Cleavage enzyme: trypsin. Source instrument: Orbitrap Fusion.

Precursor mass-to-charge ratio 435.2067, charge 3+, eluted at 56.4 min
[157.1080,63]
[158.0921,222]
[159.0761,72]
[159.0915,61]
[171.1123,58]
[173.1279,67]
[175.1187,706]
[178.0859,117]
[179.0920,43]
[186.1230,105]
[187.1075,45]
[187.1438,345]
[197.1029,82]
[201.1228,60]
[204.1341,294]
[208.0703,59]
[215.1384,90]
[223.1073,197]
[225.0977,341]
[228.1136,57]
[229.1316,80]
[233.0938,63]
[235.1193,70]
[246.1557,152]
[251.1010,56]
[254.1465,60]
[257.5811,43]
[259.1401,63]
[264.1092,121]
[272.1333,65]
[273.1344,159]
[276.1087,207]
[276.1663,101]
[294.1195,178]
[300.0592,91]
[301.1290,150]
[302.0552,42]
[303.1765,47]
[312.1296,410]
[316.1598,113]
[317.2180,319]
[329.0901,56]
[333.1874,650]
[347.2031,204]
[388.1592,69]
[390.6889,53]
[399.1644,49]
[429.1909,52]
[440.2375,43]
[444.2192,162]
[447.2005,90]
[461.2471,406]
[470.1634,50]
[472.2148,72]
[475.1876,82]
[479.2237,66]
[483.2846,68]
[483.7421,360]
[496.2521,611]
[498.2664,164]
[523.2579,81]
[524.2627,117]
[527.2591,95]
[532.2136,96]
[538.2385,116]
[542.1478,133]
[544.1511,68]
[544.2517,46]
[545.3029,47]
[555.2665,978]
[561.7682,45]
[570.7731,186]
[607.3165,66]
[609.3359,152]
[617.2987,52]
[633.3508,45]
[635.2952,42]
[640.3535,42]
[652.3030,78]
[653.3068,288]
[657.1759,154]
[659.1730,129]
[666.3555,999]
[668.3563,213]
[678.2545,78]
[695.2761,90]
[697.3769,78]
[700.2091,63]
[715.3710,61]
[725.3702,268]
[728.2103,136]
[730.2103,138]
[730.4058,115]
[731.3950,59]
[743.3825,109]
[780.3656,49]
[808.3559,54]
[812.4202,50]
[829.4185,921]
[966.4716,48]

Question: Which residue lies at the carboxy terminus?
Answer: R = arginine.

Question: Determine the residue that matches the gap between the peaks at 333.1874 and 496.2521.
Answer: The distance between the peaks is 163.0647, which fits the residue mass of tyrosine (Y), 163.0633.

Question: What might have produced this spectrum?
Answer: YSSHYGLYSAR (firm, 99%)

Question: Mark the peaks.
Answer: 175.1187 is y1+; 246.1557 is y2+; 333.1874 is y3+; 496.2521 is y4+; 609.3359 is y5+; 666.3555 is y6+; 829.4185 is y7+; 966.4716 is y8+; 483.7421 is y8++; 527.2591 is y9++; 570.7731 is y10++; 251.1010 is b2+; 475.1876 is b4+; 695.2761 is b6+; 808.3559 is b7+; 157.1080 is y1-H2O+; 158.0921 is y1-NH3+; 229.1316 is y2-NH3+; 316.1598 is y3-NH3+; 479.2237 is y4-NH3+; 561.7682 is y10-H2O++; 233.0938 is b2-H2O+; 223.1073 is a2+; 447.2005 is a4+; 780.3656 is a7+; 652.3030 is precursor++; 294.1195 is int SSH-H2O; 312.1296 is int SSH; 388.1592 is int SHY

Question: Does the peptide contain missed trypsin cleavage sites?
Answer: No, none.

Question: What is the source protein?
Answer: Uncharacterized protein (SPO1412a, V5UZ14, Ruegeria pomeroyi), residues 55 to 65.